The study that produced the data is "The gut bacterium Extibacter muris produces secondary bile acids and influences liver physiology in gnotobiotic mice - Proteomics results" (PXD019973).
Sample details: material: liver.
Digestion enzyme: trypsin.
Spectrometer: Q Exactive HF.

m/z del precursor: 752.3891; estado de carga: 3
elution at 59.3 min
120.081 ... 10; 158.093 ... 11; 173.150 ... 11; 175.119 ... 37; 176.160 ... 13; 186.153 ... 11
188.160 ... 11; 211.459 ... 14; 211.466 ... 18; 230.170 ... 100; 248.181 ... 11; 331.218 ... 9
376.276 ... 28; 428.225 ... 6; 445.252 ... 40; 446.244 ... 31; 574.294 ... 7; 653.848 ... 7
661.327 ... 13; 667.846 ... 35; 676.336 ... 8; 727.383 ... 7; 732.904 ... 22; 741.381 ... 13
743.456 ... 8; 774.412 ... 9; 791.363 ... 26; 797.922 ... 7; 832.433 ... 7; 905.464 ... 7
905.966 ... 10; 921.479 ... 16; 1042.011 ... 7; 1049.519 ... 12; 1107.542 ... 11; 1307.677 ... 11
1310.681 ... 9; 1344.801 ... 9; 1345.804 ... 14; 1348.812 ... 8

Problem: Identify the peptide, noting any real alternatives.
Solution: {"(tmt)-TDTEDK(tmt)GEFLSEGGGVR": "99%"}

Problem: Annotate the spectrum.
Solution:
  120.081 Imm-F
  158.093 y1-NH3
  175.119 y1
  230.170 tag ion
  331.218 b1
  428.225 y5-NH3
  445.252 y5
  446.244 b2
  574.294 y6
  661.327 y7
  667.846 b8(2+)
  676.336 b4
  732.904 y12(2+)
  741.381 b9(2+)
  774.412 y8
  791.363 b5
  797.922 b10(2+)
  832.433 b11-H2O(2+)
  905.464 y15(2+)
  905.966 b12(2+)
  921.479 y9
  1107.542 y11

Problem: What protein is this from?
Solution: Fibrinogen alpha chain (Fga, E9PV24), residues 20 to 36.

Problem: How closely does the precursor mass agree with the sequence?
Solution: The theoretical value, m/z 752.3900, yields a relative error of -1.3 ppm.